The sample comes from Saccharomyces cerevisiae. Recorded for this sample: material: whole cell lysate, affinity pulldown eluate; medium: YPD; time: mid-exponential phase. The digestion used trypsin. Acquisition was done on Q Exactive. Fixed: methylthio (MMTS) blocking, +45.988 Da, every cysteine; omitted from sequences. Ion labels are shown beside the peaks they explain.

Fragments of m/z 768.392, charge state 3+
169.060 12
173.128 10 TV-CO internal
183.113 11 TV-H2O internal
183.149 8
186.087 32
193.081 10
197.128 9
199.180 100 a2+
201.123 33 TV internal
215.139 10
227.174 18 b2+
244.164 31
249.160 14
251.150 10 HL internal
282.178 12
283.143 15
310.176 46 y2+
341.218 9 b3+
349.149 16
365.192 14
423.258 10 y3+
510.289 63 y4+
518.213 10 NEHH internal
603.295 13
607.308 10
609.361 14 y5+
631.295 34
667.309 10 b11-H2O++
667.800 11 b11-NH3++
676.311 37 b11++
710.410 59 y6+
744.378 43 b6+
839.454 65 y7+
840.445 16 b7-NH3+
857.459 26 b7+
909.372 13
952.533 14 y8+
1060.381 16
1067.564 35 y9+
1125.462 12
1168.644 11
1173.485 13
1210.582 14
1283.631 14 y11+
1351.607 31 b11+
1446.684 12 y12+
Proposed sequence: ILNEHHLYDTDLETVSLYK (0.99)
Modifications: none; Elemental formula: C104H159N25O34; Intensity explained: 69%; Organism: Saccharomyces cerevisiae; Residues whose order the peaks leave open: E4-H6, D9-T10, Y18-K19